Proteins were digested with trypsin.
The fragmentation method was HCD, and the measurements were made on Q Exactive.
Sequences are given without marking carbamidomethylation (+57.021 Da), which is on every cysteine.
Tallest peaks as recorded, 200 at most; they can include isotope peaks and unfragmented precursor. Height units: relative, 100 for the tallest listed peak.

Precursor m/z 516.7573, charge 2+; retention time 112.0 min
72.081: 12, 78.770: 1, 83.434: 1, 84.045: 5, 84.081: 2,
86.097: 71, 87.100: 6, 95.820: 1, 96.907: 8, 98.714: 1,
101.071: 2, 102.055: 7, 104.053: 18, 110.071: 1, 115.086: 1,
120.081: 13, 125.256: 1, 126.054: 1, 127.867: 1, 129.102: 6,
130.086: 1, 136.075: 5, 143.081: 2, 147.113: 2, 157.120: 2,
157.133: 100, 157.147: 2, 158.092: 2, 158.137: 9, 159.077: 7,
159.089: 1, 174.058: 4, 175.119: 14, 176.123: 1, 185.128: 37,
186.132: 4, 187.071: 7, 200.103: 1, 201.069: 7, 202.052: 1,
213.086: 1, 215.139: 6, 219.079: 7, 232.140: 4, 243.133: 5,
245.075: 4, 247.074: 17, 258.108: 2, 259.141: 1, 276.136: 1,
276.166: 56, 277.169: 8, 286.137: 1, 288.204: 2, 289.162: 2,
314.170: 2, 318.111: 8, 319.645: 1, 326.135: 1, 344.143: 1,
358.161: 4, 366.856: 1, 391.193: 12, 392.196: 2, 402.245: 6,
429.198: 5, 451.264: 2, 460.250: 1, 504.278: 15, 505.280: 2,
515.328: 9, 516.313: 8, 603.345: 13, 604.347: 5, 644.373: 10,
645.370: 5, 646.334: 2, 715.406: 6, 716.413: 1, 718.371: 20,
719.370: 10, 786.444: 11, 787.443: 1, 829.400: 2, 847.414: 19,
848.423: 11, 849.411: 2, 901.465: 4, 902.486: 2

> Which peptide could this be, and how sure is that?
MDAAELLNR (fairly confident, 90%)

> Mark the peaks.
imm(E-H2O) at 84.05; imm(L/I) at 86.10; imm(L/I) M+1 at 87.10; imm(E) at 102.06; imm(M) at 104.05; y1-NH3 at 158.09; y1 at 175.12; y1 M+1 at 176.12; a2 at 219.08; b2 at 247.07; int. DAA at 258.11; y2 at 289.16; int. AEL at 314.17; b3 at 318.11; y3 at 402.25; y5 at 644.37; y6 at 715.41; y6 M+1 at 716.41; y7 at 786.44; y7 M+1 at 787.44; y8 at 901.47